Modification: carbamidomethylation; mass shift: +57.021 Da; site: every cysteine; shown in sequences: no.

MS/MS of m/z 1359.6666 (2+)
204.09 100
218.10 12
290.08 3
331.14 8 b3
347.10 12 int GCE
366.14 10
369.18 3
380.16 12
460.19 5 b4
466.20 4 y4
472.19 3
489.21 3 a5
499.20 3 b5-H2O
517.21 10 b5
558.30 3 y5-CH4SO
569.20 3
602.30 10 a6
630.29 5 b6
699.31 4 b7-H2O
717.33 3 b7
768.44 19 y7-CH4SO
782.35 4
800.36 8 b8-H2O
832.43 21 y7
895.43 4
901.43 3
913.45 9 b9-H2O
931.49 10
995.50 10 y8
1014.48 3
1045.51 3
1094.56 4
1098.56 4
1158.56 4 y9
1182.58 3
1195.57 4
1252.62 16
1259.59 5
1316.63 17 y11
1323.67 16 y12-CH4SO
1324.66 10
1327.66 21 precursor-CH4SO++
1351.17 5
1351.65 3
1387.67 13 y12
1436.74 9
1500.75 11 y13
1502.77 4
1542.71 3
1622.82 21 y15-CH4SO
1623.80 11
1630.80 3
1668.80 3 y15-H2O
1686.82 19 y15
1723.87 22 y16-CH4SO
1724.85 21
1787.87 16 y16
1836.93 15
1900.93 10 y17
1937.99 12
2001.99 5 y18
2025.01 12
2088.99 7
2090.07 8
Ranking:
1) LGCEGLSTLTGELAGTYYPLRGM(+15.99)DK | very high, 99%
Modifications: oxidation on M23
Theoretical neutral mass: 2717.3041 Da
Matched intensity: 49%
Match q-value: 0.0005
Species: Dreissena polymorpha
Measured neutral mass: 2717.319 Da
Order not shown by the fragments: L1-C3, G11-E12, G15-T16, P19-R21, G22-K25

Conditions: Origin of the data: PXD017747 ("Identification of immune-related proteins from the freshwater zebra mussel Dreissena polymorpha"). The specimen is from Dreissena polymorpha. Cleaved with trypsin. MS/MS acquired on Q Exactive HF.